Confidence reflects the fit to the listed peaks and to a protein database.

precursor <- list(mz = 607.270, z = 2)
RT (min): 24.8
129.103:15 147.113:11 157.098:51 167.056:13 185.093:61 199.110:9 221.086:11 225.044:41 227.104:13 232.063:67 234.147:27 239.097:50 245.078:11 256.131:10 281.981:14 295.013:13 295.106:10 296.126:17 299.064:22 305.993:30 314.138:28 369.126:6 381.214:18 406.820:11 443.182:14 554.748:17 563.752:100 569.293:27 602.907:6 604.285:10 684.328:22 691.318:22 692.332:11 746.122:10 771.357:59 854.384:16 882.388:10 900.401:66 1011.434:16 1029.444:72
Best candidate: SPEESDSTFSK (confident, 99%)
Modifications: none
Monoisotopic mass: 1212.5146 Da
Species: Homo sapiens
Precursor neutral mass: 1212.525 Da
Stretches of unproven order: S7-T8
Peak identities:
ion	m/z
y1-H2O	129.103
y1	147.113
a2	157.098
b2	185.093
int. PE-CO	199.110
int. PE	227.104
y2	234.147
b3-H2O	296.126
b3	314.138
y3	381.214
b4	443.182
y10-H2O^2	554.748
y10^2	563.752
y5	569.293
y6	684.328
y7	771.357
y8-H2O	882.388
y8	900.401
y9-H2O	1011.434
y9	1029.444

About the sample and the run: The origin of the sample is Homo sapiens. Fragmentation used: HCD.